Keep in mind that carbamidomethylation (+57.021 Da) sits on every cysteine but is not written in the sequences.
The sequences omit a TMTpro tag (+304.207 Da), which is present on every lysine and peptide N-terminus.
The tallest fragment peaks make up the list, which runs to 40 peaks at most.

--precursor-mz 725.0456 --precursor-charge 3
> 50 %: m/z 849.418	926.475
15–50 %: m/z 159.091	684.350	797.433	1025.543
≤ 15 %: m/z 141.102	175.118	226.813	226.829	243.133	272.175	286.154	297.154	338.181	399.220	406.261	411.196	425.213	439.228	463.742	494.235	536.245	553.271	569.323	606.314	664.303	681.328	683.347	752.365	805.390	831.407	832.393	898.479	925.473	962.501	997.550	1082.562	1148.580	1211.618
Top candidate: TYDLEVWIPAQNTYR [secure]
Elemental formula: C94[13C]7H150N22[15N]2O29 | Matched intensity: 93% | Order taken from the database: none
Peak annotations: 159.091 imm W, 175.118 y1, 243.133 int(LE), 286.154 int(VW), 297.154 int(PAQ), 338.181 y2, 406.261 b1, 411.196 int(PAQN), 425.213 y7 2+, 439.228 y3, 536.245 y4-NH3, 553.271 y4, 569.323 b2, 664.303 y5-NH3, 681.328 y5, 684.350 b3, 752.365 y6, 797.433 b4, 831.407 y7-H2O, 832.393 y7-NH3, 849.418 y7, 898.479 a5, 926.475 b5, 962.501 y8, 997.550 a6, 1025.543 b6, 1148.580 y9, 1211.618 b7

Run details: Digested with trypsin. The data come from Orbitrap Fusion Lumos.